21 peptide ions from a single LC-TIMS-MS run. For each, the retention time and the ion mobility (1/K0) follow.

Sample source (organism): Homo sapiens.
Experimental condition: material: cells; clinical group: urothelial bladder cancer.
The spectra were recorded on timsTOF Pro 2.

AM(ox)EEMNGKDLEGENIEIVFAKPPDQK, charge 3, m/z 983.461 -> 1/K0 1.117, RT 30.4 min
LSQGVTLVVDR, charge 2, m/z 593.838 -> 1/K0 0.878, RT 23.7 min
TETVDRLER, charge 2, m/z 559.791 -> 1/K0 0.848, RT 9.3 min
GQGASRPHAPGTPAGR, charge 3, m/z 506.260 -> 1/K0 0.818, RT 6.1 min
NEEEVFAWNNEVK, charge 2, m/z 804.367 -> 1/K0 1.007, RT 30.1 min
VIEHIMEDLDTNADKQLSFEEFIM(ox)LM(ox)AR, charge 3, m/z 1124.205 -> 1/K0 1.211, RT 39.9 min
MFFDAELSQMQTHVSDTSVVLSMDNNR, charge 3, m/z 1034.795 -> 1/K0 1.187, RT 39.1 min
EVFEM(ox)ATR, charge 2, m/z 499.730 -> 1/K0 0.794, RT 12.3 min
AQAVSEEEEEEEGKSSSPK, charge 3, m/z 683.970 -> 1/K0 0.888, RT 8.0 min
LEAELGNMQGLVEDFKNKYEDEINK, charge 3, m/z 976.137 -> 1/K0 1.022, RT 38.6 min
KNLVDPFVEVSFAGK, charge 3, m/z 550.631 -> 1/K0 0.816, RT 33.8 min
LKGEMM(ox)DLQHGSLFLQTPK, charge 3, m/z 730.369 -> 1/K0 0.950, RT 27.8 min
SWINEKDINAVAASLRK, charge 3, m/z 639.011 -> 1/K0 0.888, RT 32.1 min
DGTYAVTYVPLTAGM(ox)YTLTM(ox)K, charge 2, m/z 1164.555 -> 1/K0 1.238, RT 36.2 min
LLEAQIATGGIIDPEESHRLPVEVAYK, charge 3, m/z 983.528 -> 1/K0 1.122, RT 33.5 min
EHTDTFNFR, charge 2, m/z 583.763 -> 1/K0 0.850, RT 16.4 min
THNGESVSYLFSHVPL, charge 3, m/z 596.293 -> 1/K0 0.780, RT 36.1 min
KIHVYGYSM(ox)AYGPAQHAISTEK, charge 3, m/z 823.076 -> 1/K0 0.961, RT 18.2 min
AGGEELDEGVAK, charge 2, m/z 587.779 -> 1/K0 0.843, RT 11.8 min
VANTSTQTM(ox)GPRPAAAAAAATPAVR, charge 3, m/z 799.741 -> 1/K0 1.057, RT 14.6 min
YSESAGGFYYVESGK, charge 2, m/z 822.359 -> 1/K0 1.020, RT 24.7 min